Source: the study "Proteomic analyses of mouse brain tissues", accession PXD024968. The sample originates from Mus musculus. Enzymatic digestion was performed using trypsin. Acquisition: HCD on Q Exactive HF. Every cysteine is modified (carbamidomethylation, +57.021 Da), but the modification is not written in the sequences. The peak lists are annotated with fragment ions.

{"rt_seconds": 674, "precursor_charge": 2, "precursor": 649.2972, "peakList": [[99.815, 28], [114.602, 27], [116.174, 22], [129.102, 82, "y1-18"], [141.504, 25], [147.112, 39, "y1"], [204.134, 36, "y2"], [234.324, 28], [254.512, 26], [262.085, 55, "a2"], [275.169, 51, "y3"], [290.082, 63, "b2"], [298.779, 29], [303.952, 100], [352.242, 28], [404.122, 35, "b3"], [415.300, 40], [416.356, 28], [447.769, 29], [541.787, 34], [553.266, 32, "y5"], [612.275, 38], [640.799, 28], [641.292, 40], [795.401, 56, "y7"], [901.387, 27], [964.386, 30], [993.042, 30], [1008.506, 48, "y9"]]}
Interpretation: CENVNKYDAGK (0.99)
Elemental formula: C53H84N16O20S
Theoretical neutral mass: 1296.5769 Da
Cleavages seen: 7 of 10
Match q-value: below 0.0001
Source protein: Titin (Ttn, A2ASS6)
Residues: 21542-21552
Organism: Mus musculus
Measured neutral mass: 1296.580 Da